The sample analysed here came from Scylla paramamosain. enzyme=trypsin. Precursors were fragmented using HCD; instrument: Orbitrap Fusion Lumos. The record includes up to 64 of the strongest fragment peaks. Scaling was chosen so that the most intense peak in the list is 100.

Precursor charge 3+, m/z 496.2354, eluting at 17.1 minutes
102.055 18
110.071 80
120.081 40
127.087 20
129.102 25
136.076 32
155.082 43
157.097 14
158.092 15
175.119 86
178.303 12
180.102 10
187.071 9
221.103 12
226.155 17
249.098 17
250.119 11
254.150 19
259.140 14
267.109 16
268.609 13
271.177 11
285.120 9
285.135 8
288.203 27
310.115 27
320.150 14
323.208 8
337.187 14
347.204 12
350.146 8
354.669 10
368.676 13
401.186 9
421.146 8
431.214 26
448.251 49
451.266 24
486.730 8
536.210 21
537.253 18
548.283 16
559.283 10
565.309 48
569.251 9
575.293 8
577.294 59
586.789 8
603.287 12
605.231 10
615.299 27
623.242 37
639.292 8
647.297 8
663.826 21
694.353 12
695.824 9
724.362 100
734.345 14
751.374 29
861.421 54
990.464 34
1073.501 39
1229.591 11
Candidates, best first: {"SPEHGDIGENYIR": "99%"}
Molecular formula: C63H95N19O23
Monoisotopic mass: 1485.6848 Da
Precursor mass error: -0.3 ppm
Intensity explained: 36%
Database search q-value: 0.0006
From protein: Aminotransferase class I/classII large domain-containing protein (O3P69_018501, A0AAW0T3C7)
Precursor neutral mass: 1485.684 Da
Termini: one end was not made by the enzyme
Annotation: immonium E at 102.06; immonium H at 110.07; immonium Y at 136.08; a(2) at 157.10; y(1)-NH3 at 158.09; y(1) at 175.12; y(2)-NH3 at 271.18; y(2) at 288.20; int. HGD at 310.12; y(3) at 451.27; int. PEHGD at 536.21; y(4)-NH3 at 548.28; y(4) at 565.31; b(6)-H2O at 605.23; b(6) at 623.24; y(5) at 694.35; y(6)-NH3 at 734.35; y(6) at 751.37